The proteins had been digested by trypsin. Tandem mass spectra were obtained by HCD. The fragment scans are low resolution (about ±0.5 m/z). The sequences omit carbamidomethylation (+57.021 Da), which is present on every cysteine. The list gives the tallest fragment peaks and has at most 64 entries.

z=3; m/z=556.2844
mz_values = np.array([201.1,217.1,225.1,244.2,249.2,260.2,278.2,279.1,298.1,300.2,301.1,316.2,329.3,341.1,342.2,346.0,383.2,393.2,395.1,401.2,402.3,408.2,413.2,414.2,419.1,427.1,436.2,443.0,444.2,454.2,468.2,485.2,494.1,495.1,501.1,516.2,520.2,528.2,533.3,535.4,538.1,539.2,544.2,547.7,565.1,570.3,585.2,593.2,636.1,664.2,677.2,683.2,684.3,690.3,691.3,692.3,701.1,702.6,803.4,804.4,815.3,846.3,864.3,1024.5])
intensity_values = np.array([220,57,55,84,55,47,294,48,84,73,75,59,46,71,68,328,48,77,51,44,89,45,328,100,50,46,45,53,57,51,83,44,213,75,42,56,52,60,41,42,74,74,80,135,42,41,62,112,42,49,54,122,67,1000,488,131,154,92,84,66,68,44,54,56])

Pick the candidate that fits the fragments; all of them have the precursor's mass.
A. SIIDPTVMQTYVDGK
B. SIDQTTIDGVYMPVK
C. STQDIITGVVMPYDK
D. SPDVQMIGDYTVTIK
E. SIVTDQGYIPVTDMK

SIVTDQGYIPVTDMK, labeled E.

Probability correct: 99%
Fragment matches: 278.2 -> y2; 393.2 -> y3; 494.1 -> y4; 593.2 -> y5; 690.3 -> y6; 346.0 -> y6++; 803.4 -> y7; 402.3 -> y7++; 201.1 -> b2; 300.2 -> b3; 401.2 -> b4; 516.2 -> b5; 864.3 -> b8; 383.2 -> b4-H2O; 683.2 -> b7-H2O; 495.1 -> y4 13C; 691.3 -> y6 13C